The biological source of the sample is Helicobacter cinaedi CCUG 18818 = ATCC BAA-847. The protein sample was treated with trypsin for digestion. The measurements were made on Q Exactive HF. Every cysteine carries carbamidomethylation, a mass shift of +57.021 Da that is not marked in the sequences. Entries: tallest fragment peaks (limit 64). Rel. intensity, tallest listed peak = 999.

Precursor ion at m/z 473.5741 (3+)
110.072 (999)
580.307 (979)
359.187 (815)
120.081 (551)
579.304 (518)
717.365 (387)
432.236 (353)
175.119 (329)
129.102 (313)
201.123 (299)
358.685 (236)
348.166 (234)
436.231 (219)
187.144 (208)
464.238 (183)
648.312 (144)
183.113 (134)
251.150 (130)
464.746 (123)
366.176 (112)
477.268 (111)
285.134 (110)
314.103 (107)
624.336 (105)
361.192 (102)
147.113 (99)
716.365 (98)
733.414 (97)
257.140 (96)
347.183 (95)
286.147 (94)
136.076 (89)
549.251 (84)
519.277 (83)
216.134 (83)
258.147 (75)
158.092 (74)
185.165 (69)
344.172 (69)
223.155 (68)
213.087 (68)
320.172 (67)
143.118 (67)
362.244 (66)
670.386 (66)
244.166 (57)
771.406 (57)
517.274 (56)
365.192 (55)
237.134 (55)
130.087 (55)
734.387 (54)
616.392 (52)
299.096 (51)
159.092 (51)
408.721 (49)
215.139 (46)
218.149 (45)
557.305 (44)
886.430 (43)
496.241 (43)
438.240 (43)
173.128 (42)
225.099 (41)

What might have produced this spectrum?
HLNAPDFFDSKK
Assignment confidence: secure

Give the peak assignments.
147.11 is y1, 362.24 is y3, 477.27 is y4, 624.34 is y5, 771.41 is y6, 886.43 is y7, 251.15 is b2, 365.19 is b3, 436.23 is b4, 648.31 is b6, 129.10 is y1-18, 130.09 is y1-17, 347.18 is b3-18, 348.17 is b3-17, 223.16 is a2, 110.07 is H immonium, 120.08 is F immonium
Another precursor seems to contribute: EVHFAWR, charge 2, m/z 472.74; its peaks: 175.12 is y1, 366.18 is b3, 432.24 is y3, 579.30 is y4, 716.37 is y5